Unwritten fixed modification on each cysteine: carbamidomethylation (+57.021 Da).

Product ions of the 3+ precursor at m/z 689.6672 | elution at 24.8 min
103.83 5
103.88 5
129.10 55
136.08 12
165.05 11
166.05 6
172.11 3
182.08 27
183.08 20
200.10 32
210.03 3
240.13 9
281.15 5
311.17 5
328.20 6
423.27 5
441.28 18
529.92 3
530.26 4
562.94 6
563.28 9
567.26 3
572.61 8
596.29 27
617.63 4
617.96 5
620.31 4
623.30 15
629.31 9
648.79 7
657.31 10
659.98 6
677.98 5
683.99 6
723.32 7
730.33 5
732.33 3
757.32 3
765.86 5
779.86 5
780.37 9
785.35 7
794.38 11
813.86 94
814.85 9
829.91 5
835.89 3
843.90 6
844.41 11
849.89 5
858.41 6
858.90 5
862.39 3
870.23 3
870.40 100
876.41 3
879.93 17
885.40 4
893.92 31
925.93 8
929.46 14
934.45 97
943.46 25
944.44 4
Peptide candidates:
  AQKIGGSERCPRCSQAVY: 99%
Modified residues: only the fixed ones
Elemental formula: C84H139N29O28S2
Explained intensity: 63%
Bonds covered: 9 of 17
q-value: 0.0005
Source protein: Cysteine and glycine-rich protein 1 (CSRP1, P21291)
Precursor neutral mass: 2065.980 Da
Order taken from the database: A1-Q2, G6-E8, R9-S14
What each peak is:
imm. Y 136.08
a(2)+ 172.11
y(1)+ 182.08
b(2)-NH3+ 183.08
b(2)+ 200.10
y(2)+ 281.15
b(3)-NH3+ 311.17
b(3)+ 328.20
b(4)-H2O+ 423.27
b(4)+ 441.28
y(16)+++ 623.30
y(10)++ 648.79
precursor-NH3+++ 683.99
y(13)++ 785.35
b(14)++ 794.38
y(14)++ 813.86
b(15)-NH3++ 849.89
b(15)++ 858.41
y(15)++ 870.40
b(16)-NH3++ 885.40
b(16)++ 893.92
y(16)-NH3++ 925.93
y(16)++ 934.45
b(17)++ 943.46

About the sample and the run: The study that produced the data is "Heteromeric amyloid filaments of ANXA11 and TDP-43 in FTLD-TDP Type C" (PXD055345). Species sampled: Homo sapiens. Experimental condition: material: prefrontal cortex, sarkosyl-insoluble filament extract; clinical group: FTLD-TDP type C; extract: sarkosyl-insoluble, chymotrypsin digest; fraction: 4. The peptides come from proteins digested with chymotrypsin. Fragmentation was carried out by HCD, with Q Exactive Plus as the instrument.